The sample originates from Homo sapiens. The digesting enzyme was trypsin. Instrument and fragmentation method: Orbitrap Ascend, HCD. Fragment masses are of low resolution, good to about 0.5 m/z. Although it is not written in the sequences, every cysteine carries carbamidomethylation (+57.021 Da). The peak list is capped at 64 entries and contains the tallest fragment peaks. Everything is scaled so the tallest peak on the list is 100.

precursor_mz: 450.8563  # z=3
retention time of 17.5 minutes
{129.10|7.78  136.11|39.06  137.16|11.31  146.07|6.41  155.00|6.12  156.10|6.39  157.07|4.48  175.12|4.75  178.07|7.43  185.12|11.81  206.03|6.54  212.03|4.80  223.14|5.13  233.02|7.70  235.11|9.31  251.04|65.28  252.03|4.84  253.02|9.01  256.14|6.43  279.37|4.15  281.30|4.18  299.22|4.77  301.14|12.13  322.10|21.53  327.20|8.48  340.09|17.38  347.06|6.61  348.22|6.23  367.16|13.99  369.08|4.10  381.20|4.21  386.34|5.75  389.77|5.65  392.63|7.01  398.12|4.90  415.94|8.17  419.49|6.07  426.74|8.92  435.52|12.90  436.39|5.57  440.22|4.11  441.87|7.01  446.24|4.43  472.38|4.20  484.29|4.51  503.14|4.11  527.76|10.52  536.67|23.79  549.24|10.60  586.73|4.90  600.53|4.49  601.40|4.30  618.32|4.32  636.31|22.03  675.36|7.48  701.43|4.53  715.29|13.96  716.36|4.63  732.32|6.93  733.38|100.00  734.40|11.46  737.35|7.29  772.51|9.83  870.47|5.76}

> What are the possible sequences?
DYSDHPSGGSYR(+10.01)
Confidence: confident

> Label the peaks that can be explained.
136.11 = Imm-Y, 185.12 = y1, 251.04 = a2, 367.16 = y7^2, 426.74 = y8-H2O^2, 527.76 = y10-H2O^2, 536.67 = y10^2, 549.24 = y5, 636.31 = y6, 715.29 = b6, 733.38 = y7, 734.40 = y7 M+1, 870.47 = y8

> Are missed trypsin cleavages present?
No, none.

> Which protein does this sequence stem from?
RNA-binding motif protein, X chromosome (RBMX, P38159), residues 271 to 282 (other genes whose proteins hold it: 1).

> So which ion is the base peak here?
m/z 733.38, ion y7, the last 7 residues (PSGGSYR), charge 1+.

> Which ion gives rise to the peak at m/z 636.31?
m/z: 636.31 | Ion: y6 | Description: the last 6 residues (SGGSYR), charge 1+